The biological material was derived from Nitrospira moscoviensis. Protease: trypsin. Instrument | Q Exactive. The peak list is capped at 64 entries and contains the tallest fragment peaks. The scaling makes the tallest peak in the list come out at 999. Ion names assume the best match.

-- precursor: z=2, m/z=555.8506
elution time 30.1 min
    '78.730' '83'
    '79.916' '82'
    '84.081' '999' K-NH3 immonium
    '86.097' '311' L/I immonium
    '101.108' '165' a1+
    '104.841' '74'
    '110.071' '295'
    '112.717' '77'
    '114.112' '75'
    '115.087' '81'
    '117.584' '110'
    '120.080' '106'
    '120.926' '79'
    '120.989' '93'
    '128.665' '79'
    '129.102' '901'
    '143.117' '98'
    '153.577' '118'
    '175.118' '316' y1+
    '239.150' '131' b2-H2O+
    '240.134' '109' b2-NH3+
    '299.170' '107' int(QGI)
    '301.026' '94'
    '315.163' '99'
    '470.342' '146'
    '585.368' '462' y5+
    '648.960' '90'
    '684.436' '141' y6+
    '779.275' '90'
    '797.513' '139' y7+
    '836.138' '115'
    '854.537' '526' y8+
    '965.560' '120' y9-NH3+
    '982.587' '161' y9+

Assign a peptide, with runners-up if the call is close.
KQGIVPITVR (99%)

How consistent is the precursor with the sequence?
Expected m/z 555.8533; deviation -4.9 ppm.

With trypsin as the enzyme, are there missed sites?
The chain stayed uncut after K1, which makes 1.